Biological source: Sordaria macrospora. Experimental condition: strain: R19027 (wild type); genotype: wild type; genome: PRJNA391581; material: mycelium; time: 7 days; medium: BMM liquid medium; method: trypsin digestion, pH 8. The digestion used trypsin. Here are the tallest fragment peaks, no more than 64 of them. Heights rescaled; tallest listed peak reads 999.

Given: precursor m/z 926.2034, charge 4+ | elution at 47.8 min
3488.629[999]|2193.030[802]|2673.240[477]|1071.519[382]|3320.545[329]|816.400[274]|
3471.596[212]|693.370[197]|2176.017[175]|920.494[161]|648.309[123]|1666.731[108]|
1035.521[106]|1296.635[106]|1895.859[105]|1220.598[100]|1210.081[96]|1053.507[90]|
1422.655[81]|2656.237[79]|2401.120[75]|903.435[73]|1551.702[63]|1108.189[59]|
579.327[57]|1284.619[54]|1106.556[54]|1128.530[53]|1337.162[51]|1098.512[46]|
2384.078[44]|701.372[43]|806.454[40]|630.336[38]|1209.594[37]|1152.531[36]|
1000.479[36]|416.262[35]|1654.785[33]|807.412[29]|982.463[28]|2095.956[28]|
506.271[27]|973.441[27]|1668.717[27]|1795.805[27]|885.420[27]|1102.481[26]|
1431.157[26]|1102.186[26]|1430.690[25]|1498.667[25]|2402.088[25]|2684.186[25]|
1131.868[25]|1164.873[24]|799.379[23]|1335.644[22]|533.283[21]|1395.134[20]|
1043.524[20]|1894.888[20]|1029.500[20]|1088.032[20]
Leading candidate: NVPAPLNHADPSAPQPTVTKDESDNADNINYQLR (confidence 0.99)
Modifications: none
Chemical formula: C157H245N47O57
Calculated monoisotopic mass: 3700.7717 Da
Explained intensity: 72%
Backbone bonds with an ion: 19 of 33
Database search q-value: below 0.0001
Source protein: Rap-GAP domain-containing protein (SMACR_04481, A0A8S8ZYB2)
Protein positions: 332-365
Species: Sordaria macrospora
Fragment assignments:
3488.629[999] "y32"|2193.030[802] "y19"|2673.240[477] "y24"|1071.519[382] "n/a"|3320.545[329] "y30"|816.400[274] "n/a"|
3471.596[212] "y32-NH3"|693.370[197] "y5"|2176.017[175] "y19-NH3"|920.494[161] "y7"|648.309[123] "internal-PLNHAD"|1666.731[108] "y14"|
1035.521[106] "y8"|1296.635[106] "n/a"|1895.859[105] "y16"|1220.598[100] "y10"|1210.081[96] "n/a"|1053.507[90] "n/a"|
1422.655[81] "y12"|2656.237[79] "y24-NH3"|2401.120[75] "y21-NH3"|903.435[73] "n/a"|1551.702[63] "y13"|1108.189[59] "n/a"|
579.327[57] "y4"|1284.619[54] "b13"|1106.556[54] "y9"|1128.530[53] "n/a"|1337.162[51] "y24^2"|1098.512[46] "n/a"|
2384.078[44] "n/a"|701.372[43] "n/a"|806.454[40] "y6"|630.336[38] "internal-PAPLNH"|1209.594[37] "y21^2"|1152.531[36] "y20-NH3^2"|
1000.479[36] "n/a"|416.262[35] "y3"|1654.785[33] "n/a"|807.412[29] "n/a"|982.463[28] "n/a"|2095.956[28] "y18"|
506.271[27] "n/a"|973.441[27] "n/a"|1668.717[27] "n/a"|1795.805[27] "n/a"|885.420[27] "n/a"|1102.481[26] "n/a"|
1431.157[26] "n/a"|1102.186[26] "n/a"|1430.690[25] "n/a"|1498.667[25] "n/a"|2402.088[25] "n/a"|2684.186[25] "n/a"|
1131.868[25] "n/a"|1164.873[24] "n/a"|799.379[23] "n/a"|1335.644[22] "y11"|533.283[21] "internal-PLNHA"|1395.134[20] "n/a"|
1043.524[20] "n/a"|1894.888[20] "n/a"|1029.500[20] "b10"|1088.032[20] "y19-H2O^2"